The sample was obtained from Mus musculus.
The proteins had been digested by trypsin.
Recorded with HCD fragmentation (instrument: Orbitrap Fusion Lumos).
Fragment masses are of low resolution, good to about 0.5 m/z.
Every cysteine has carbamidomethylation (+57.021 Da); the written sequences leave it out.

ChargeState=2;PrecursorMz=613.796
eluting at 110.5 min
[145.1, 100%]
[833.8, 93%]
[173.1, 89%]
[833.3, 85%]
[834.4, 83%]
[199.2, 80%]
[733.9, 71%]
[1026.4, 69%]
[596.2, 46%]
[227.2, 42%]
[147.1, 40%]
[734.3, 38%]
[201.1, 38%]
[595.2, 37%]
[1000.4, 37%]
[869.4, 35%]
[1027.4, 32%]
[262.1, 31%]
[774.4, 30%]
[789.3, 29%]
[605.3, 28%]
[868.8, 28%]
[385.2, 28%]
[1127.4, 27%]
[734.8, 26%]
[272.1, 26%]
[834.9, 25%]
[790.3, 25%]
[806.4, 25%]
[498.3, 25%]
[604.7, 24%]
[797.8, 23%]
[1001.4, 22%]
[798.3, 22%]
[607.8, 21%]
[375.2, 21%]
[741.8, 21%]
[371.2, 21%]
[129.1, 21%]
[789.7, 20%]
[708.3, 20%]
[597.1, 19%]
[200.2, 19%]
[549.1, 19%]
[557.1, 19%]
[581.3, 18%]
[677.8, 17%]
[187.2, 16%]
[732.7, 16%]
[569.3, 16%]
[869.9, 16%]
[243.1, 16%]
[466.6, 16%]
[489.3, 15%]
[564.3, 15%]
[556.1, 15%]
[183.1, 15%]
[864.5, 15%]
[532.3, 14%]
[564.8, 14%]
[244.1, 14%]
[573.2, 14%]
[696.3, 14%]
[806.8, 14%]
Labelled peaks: 129.1 y1-H2O | 147.1 y1 | 173.1 a2 | 183.1 b2-H2O | 201.1 b2 | 262.1 y2 | 564.3 y9²⁺ | 604.7 p-H2O²⁺ | 696.3 y5 | 864.5 b7 | 1026.4 y8 | 1027.4 y8 M+1 | 1127.4 y9
ID: VTGSWFWTDK - 99%
Modifications: none; Elemental formula: C59H79N13O16; Calculated monoisotopic mass: 1225.5768 Da; Bond coverage: 6 of 9; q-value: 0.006; Protein match: G-protein coupled receptor-associated sorting protein 1 (Gprasp1, Q5U4C1); Position in protein: 839-848